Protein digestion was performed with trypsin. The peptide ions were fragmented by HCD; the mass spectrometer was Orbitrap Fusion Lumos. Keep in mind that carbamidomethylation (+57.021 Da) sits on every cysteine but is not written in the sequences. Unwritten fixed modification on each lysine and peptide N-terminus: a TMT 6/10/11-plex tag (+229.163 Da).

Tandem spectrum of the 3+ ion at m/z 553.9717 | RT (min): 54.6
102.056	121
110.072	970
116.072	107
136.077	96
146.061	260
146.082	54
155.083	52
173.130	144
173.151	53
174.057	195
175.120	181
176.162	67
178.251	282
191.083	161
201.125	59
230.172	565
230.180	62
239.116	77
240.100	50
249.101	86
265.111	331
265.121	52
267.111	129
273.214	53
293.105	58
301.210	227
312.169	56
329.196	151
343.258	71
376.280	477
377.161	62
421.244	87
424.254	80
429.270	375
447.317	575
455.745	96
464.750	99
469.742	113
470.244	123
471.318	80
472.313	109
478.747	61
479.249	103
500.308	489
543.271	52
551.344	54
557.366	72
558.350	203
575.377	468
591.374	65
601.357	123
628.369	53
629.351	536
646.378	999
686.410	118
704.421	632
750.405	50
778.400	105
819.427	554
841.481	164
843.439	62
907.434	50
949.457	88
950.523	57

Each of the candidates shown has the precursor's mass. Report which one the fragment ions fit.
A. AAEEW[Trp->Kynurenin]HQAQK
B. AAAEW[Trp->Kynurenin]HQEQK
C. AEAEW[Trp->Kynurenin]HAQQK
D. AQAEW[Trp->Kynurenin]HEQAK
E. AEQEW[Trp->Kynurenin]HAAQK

AQAEW[Trp->Kynurenin]HEQAK, option D. Matching the b and y ions to the spectrum gives 4 for A, 2 for B, 2 for C, 13 for D and 4 for E.

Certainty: good
Identified fragments:
m/z 376.280: y1
m/z 447.317: y2
m/z 575.377: y3
m/z 704.421: y4
m/z 841.481: y5
m/z 421.244: y5++
m/z 301.210: b1
m/z 429.270: b2
m/z 500.308: b3
m/z 629.351: b4
m/z 819.427: b5
m/z 478.747: b6++
m/z 543.271: b7++
m/z 557.366: y3-H2O
m/z 558.350: y3-NH3
m/z 686.410: y4-H2O
m/z 469.742: b6-H2O++
m/z 273.214: a1
m/z 472.313: a3
m/z 601.357: a4
m/z 239.116: HE-CO internal
m/z 249.101: HE-H2O internal
m/z 267.111: HE internal
m/z 102.056: imm. E
m/z 110.072: imm. H
m/z 230.172: whole tag
m/z 470.244: b6-H2O++ isotope